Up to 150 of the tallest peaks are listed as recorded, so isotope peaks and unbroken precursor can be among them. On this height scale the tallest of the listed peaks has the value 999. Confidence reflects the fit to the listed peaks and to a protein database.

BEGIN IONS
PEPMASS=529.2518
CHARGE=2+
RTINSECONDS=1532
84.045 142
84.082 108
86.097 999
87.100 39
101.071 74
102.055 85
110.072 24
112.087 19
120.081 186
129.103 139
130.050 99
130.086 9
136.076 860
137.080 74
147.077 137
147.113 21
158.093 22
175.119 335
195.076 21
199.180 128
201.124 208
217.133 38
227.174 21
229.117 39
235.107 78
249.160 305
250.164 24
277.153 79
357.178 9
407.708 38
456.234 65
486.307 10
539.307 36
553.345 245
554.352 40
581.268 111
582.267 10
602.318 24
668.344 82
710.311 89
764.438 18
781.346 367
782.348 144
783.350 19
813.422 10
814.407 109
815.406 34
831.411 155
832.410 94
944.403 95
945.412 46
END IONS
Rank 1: LYAEYNER
Match probability: 99%
Theoretical neutral mass: 1056.4876 Da
Error: +1.3 ppm
Share of listed intensity explained: 64%
Cleavages seen: 5 of 7
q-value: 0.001
Organism: Leishmania mexicana
Order taken from the database: Y5-E7
Identified fragments: imm(E-H2O) 84.045, imm(L/I) 86.097, imm(L/I) iso1 87.100, imm(E) 102.055, imm(R-NH3) 112.087, imm(Y) 136.076, imm(Y) iso1 137.080, y1-NH3 158.093, y1 175.119, internal YA 235.107, a2 249.160, a2 iso1 250.164, b2 277.153, y4 581.268, y4 iso1 582.267, y5 710.311, y6 781.346, y6 iso1 782.348, y6 iso2 783.350, y7 944.403, y7 iso1 945.412

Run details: organism=Leishmania mexicana MHOM/GT/2001/U1103. Conditions of this sample: run type: fraction series; time: promastigote stage; material: deflagellated cell bodies; extract: detergent-soluble (1% octylglucoside supernatant); fraction: gel slice 3. The enzyme used for digestion was trypsin. The peptides were measured on Q Exactive.